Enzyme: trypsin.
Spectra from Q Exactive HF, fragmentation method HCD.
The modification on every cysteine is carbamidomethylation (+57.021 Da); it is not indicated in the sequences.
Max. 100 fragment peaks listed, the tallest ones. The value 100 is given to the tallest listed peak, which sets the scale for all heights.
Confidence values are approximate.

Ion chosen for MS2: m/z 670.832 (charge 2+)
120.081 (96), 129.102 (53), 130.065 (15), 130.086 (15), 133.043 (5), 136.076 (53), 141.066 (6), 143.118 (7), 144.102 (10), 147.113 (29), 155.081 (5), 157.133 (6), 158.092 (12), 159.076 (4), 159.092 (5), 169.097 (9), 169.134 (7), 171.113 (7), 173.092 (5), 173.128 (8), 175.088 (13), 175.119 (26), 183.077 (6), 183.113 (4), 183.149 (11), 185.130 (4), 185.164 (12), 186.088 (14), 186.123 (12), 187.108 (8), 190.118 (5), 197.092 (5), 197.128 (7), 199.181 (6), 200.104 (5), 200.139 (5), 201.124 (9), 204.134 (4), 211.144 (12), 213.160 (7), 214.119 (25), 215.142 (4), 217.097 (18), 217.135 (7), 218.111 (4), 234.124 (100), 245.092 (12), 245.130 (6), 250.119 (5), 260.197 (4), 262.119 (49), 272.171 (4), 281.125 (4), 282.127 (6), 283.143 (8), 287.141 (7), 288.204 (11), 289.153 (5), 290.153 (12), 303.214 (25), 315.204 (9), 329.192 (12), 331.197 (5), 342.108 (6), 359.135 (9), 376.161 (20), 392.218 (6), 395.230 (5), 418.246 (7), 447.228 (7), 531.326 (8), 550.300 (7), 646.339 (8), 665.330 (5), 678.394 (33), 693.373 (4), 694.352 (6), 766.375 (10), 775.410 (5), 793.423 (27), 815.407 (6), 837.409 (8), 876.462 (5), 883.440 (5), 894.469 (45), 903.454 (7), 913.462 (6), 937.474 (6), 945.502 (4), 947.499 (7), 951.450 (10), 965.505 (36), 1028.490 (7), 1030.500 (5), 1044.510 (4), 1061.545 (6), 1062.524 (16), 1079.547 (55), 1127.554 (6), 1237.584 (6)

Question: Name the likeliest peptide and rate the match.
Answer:
- NFNATDFIDRK: high

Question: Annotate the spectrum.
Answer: 120.081 imm. F, 129.102 y1-H2O, 130.086 y1-NH3, 147.113 y1, 155.081 internal AT-H2O, 158.092 internal NA-CO, 173.092 internal AT, 186.088 internal NA, 234.124 a2, 245.092 b2-NH3, 262.119 b2, 303.214 y2, 359.135 b3-NH3, 376.161 b3, 418.246 y3, 531.326 y4, 678.394 y5, 775.410 y6-H2O, 793.423 y6, 876.462 y7-H2O, 894.469 y7, 947.499 y8-H2O, 965.505 y8, 1061.545 y9-H2O, 1062.524 y9-NH3, 1079.547 y9

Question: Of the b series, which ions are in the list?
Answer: b2 and b3.

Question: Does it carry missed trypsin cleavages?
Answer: Missed cleavages: 1; C-terminal to R10.